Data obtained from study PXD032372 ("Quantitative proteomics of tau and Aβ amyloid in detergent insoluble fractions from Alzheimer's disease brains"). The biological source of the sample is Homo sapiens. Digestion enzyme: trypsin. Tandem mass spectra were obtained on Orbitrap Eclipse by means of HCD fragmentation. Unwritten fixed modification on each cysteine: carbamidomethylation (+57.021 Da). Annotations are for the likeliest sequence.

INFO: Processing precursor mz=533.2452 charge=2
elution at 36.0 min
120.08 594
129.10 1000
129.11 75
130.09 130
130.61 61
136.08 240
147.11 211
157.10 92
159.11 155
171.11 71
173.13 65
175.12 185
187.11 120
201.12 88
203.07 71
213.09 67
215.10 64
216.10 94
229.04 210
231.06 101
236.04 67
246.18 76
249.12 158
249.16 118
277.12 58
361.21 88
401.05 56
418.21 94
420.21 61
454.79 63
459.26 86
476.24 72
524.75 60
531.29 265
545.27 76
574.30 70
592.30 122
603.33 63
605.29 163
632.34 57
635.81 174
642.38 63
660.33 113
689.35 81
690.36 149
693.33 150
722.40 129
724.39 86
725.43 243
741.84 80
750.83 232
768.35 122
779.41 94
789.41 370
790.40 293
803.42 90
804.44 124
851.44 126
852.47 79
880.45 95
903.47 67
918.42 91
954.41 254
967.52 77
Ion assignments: imm(F) = 120.08, y4 = 531.29, y1 = 175.12, a2 = 249.12, y5 = 660.33, y3 = 418.21, y7 = 918.42, imm(R) = 129.11, b2 = 277.12
Peptide matches:
* FEEELNER (very high)
Mods: none
Chemical formula: C45H68N12O18
Calculated mass: 1064.4775 Da
Error: -1.5 ppm
Bonds covered: 6 of 7
Taxon: Homo sapiens
Residues whose order the peaks leave open: N6-E7